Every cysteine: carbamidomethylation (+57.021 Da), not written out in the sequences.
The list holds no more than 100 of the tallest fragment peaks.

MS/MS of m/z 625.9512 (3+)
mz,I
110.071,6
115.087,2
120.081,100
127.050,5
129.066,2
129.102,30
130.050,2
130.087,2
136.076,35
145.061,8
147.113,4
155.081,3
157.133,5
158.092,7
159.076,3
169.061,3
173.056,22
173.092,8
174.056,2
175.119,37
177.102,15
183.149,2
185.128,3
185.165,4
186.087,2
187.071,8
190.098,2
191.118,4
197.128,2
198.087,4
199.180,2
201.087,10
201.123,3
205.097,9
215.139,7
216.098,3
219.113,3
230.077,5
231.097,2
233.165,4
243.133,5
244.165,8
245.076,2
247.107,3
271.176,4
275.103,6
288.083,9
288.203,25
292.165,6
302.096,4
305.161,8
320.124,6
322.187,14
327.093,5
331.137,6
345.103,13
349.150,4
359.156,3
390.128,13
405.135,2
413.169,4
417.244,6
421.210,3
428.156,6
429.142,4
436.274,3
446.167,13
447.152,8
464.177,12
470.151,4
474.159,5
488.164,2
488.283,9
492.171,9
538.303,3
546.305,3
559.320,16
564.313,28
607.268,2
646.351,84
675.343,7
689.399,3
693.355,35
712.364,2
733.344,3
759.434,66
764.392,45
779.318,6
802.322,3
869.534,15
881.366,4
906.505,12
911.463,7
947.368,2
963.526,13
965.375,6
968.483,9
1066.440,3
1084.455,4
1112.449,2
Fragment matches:
mz,ion
175.12,y1 +R
322.19,y2 +F
564.31,y4 +EL
693.36,y5 +E
764.39,y6 +A
911.46,y7 +F
968.48,y8 +G
292.17,b2 +YK
421.21,b3 +E
607.27,b5 +GE
779.32,b7 +GD
965.38,b9 +EG
1112.45,b10 +F
158.09,y1-NH3
305.16,y2-NH3
546.31,y4-H2O
675.34,y5-H2O
446.17,b8-NH3++
947.37,b9-H2O
1084.46,a10
302.10,int(EGD)
120.08,imm(F)
136.08,imm(Y)
Suggested sequence: YKEGEGDEGFAEELFR (prob. 0.99)
Formula: C83H118N20O30 | Explained intensity: 38% | Bond coverage: 11 of 15 | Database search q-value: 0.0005 | Measured neutral mass: 1874.832 Da | Stretches of unproven order: Y1-K2, G4-E5, G6-D7, E13-L14

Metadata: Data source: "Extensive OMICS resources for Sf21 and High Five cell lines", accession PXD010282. Species in the dataset: Spodoptera frugiperda and Trichoplusia ni. Sample conditions: strain: Sf21; material: cells; extract: tryptic peptides, high pH reversed-phase prefractionated; method: MaxQuant Andromeda peak list, HCD FTMS. Digested with trypsin. Multiply charged fragments may be listed at their singly charged m/z, since the data were charge-deconvoluted.